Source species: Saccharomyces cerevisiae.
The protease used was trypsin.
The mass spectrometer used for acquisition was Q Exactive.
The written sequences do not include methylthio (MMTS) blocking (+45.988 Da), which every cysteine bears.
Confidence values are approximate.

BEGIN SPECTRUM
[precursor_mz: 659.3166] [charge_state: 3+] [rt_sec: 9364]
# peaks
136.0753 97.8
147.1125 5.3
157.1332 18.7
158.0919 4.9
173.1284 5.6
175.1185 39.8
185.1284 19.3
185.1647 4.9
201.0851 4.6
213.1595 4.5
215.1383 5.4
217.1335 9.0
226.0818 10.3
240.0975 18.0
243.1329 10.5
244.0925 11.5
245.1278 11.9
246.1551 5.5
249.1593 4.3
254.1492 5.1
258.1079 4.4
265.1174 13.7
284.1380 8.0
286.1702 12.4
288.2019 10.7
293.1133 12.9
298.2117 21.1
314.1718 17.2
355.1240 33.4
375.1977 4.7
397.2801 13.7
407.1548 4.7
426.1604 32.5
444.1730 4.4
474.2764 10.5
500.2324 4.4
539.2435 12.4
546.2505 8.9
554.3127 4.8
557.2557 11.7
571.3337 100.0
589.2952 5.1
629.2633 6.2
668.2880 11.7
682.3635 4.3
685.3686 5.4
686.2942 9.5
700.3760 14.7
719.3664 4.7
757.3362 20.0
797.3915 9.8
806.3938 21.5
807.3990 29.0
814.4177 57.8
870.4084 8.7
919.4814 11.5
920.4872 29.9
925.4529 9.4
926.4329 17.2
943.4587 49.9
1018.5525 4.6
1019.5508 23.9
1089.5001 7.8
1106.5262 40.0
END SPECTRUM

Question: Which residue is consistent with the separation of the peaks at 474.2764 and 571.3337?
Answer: The gap comes to 97.0573. The residue that fits is proline (P), residue mass 97.0528.

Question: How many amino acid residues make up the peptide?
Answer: Number of residues: 16.

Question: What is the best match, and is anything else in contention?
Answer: EQDALEALYENEPWIR 99%

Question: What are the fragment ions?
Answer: 136.0753 (imm(Y)), 157.1332 (internal AL-CO), 158.0919 (y1-NH3), 175.1185 (y1), 185.1284 (internal AL), 201.0851 (internal EA), 215.1383 (internal LE-CO), 240.0975 (b2-H2O), 243.1329 (internal LE), 244.0925 (internal QD), 258.1079 (b2), 265.1174 (internal YE-CO), 284.1380 (internal PW), 286.1702 (y4²⁺), 288.2019 (y2), 293.1133 (internal YE), 314.1718 (internal ALE), 355.1240 (b3-H2O), 407.1548 (internal YEN), 426.1604 (b4-H2O), 444.1730 (b4), 474.2764 (y3), 539.2435 (b5-H2O), 554.3127 (y4-NH3), 557.2557 (b5), 571.3337 (y4), 668.2880 (b6-H2O), 682.3635 (y5-H2O), 686.2942 (b6), 700.3760 (y5), 757.3362 (b7), 797.3915 (y6-NH3), 814.4177 (y6), 925.4529 (y7-H2O), 926.4329 (y7-NH3), 943.4587 (y7), 1089.5001 (y8-NH3), 1106.5262 (y8)

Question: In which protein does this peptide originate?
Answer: Probable alpha-1,6-mannosyltransferase MNN10 (MNN10, P50108), residues 303 to 318.

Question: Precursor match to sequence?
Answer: Using the theoretical m/z of 659.3181, one obtains an error of -2.2 ppm.

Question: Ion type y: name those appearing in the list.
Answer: y1, y2, y3, y4, y5, y6, y7 and y8.